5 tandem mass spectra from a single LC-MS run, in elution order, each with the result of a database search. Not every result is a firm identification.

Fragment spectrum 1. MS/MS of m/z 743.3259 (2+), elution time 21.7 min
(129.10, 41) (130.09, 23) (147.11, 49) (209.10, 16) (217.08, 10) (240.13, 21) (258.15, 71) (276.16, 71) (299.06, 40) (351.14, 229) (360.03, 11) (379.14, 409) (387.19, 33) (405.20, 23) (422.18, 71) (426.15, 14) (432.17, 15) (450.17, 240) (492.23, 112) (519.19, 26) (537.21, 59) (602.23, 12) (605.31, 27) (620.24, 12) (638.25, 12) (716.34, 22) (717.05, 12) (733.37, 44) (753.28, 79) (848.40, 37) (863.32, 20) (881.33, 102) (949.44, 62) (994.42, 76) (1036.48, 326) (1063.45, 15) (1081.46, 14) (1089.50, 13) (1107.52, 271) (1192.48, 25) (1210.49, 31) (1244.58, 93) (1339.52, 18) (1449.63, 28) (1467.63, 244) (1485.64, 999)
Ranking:
1) SN(-nh3)GHASTDQLSEEK	0.70
2) something else	0.30
Peak identities: 1485.64 [precursor]; 379.14 [b4]; 1036.48 [y9]; 1107.52 [y10]; 450.17 [b5]; 351.14 [a4]; 492.23 [y4]; 881.33 [b9]; 1244.58 [y11]; 753.28 [b8]; 994.42 [b10]; 276.16 [y2]; 258.15 [y2-18]; 422.18 [a5]; 949.44 [y8]; 537.21 [b6]; 147.11 [y1]; 733.37 [y6]; 129.10 [y1-18]; 848.40 [y7]; 387.19 [y3-18]; 1210.49 [b12]; 605.31 [y5]; 519.19 [b6-18]; 1192.48 [b12-18]; 405.20 [y3]; 130.09 [y1-17]; 716.34 [y6-17]; 863.32 [b9-18]; 1339.52 [b13]; 209.10 [int HA]; 432.17 [b5-18]; 1063.45 [b11-18]; 1081.46 [b11]; 1089.50 [y10-18]; 638.25 [b7]; 620.24 [b7-18]; 217.08 [int TD]

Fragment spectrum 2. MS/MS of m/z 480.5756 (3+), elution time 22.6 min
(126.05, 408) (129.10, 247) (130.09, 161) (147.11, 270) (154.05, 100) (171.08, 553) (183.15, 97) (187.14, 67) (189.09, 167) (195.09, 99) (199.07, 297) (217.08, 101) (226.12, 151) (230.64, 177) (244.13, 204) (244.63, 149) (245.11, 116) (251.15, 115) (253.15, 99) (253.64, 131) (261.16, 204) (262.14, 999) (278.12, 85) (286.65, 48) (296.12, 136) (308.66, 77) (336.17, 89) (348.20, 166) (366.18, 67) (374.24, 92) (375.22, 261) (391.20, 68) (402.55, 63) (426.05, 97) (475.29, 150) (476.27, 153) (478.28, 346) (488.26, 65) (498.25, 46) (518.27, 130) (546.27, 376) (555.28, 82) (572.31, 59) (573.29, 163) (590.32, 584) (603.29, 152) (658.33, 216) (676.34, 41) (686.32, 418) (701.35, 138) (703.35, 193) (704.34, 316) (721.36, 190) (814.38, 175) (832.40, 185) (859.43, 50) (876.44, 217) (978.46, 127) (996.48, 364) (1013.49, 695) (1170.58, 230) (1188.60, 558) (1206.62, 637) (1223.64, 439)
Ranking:
1) ESPLHGTQNTIN(deam)K	0.95
Peak identities: 262.14 [y2]; 1013.49 [y9]; 1206.62 [y11-17]; 590.32 [y5]; 1223.64 [y11]; 546.27 [b5-18]; 996.48 [y9-17]; 704.34 [b7-18]; 199.07 [b2-18]; 147.11 [y1]; 375.22 [y3]; 129.10 [y1-18]; 876.44 [y8]; 244.13 [y2-18]; 832.40 [b8-18]; 189.09 [a2]; 348.20 [int PLH]; 573.29 [y5-17]; 130.09 [y1-17]; 476.27 [y4]; 603.29 [b6-18]; 701.35 [y6-17]; 296.12 [b3-18]; 245.11 [y2-17]; 251.15 [int LH]; 217.08 [b2]; 195.09 [int HG]; 555.28 [y10-17(2+)]; 572.31 [y5-18]; 286.65 [y5-18(2+)]; 498.25 [y9-18(2+)]

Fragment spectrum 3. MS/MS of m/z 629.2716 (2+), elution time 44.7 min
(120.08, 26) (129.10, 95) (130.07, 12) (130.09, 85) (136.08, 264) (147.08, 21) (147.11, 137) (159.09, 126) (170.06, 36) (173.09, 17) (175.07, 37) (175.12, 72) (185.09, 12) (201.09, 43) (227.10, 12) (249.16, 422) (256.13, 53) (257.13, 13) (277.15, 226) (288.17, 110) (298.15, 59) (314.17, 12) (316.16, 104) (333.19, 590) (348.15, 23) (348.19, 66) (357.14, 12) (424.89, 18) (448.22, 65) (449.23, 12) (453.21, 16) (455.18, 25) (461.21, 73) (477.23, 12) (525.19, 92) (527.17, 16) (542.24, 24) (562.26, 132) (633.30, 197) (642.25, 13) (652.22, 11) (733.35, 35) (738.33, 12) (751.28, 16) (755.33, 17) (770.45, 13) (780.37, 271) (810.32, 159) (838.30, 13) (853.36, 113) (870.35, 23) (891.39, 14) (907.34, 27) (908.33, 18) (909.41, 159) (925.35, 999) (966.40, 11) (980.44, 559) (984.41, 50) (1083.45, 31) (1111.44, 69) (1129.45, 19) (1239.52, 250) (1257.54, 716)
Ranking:
1) SSVNDIGDDWK + a sodium ion in place of a proton (+21.982 Da) (site open)	0.90
Peak identities: 925.35 [b9]; 1257.54 [precursor]; 333.19 [y2]; 810.32 [b8]; 147.11 [y1]; 159.09 [immonium W]; 316.16 [y2-17]; 129.10 [y1-18]; 130.09 [y1-17]; 1111.44 [b10]; 448.22 [y3]; 256.13 [b3-18]; 984.41 [y8]; 175.07 [b2]; 907.34 [b9-18]; 542.24 [y9(2+)]; 870.35 [y7]; 147.08 [a2]; 908.33 [b9-17]; 755.33 [y6]; 642.25 [y5]; 966.40 [y8-18]

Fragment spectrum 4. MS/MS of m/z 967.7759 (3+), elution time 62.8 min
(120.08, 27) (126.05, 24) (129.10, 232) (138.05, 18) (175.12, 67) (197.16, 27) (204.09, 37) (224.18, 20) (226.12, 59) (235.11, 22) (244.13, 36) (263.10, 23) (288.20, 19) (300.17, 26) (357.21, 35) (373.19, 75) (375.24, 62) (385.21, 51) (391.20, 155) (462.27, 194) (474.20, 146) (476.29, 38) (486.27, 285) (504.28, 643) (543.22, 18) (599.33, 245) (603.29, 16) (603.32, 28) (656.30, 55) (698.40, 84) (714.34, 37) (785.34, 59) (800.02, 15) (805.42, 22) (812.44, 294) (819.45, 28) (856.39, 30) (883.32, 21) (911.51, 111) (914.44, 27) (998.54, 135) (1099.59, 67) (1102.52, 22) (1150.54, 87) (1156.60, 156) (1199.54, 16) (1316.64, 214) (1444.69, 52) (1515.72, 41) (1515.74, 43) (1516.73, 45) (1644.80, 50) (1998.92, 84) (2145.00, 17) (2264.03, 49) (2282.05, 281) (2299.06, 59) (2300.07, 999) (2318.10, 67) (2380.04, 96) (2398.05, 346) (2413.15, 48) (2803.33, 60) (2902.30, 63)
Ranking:
1) FDKLPGFGDS(ph)IEAQC(cam)GTSVNVHSSLR	0.90
Peak identities: 2300.07 [y22-98]; 504.28 [b4]; 2398.05 [y22]; 812.44 [y7]; 486.27 [b4-18]; 599.33 [y5]; 1316.64 [y12]; 462.27 [y4]; 1156.60 [y11]; 391.20 [b3]; 474.20 [int PGFGD]; 998.54 [y9]; 911.51 [y8]; 2380.04 [y22-18]; 1150.54 [y22-98(2+)]; 698.40 [y6]; 1998.92 [y19-98]; 373.19 [b3-18]; 175.12 [y1]; 1099.59 [y10]; 375.24 [y3]; 1444.69 [y13]; 2413.15 [y23-98]; 1515.74 [y14]; 476.29 [a4]; 714.34 [y13-17(2+)]; 244.13 [b4-17(2+)]; 357.21 [int DKL]; 300.17 [y5(2+)]; 263.10 [b2]; 805.42 [b7]; 235.11 [a2]; 288.20 [y2]; 1199.54 [y22(2+)]

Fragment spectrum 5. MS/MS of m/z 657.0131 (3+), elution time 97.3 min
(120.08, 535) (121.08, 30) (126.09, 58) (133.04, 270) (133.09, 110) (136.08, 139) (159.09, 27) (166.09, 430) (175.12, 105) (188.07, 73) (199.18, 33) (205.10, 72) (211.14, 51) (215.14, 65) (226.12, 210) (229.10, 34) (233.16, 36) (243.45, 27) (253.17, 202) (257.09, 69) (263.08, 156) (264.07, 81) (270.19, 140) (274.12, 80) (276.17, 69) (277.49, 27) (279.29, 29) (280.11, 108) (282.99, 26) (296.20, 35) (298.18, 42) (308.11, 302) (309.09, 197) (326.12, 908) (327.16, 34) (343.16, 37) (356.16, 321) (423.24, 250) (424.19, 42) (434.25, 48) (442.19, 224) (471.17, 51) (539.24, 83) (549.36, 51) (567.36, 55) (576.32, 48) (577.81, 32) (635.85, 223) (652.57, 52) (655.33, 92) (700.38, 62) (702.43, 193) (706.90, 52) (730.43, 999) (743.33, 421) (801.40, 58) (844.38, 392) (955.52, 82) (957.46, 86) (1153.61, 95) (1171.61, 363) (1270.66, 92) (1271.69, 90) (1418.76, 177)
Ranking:
1) LRPLSYPQTDVFLIC(cam)F	0.99
Peak identities: 730.43 [b6]; 326.12 [y2]; 120.08 [immonium F]; 166.09 [y1]; 1171.61 [b10]; 308.11 [y2-18]; 133.04 [immonium C(cam)]; 442.19 [int PQTD]; 635.85 [b11(2+)]; 226.12 [int PQ]; 253.17 [b2-17]; 702.43 [a6]; 270.19 [b2]; 136.08 [immonium Y]; 175.12 [b3-18(2+)]; 1153.61 [b10-18]; 274.12 [int IC(cam)]; 700.38 [b12-18(2+)]; 567.36 [b5]; 211.14 [int PL]; 549.36 [b5-18]; 298.18 [int PLS]

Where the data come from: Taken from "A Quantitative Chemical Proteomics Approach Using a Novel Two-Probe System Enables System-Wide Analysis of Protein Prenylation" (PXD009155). The study's record names Homo sapiens and Mus musculus. Digested with trypsin. Measurements were performed with Q Exactive as the instrument.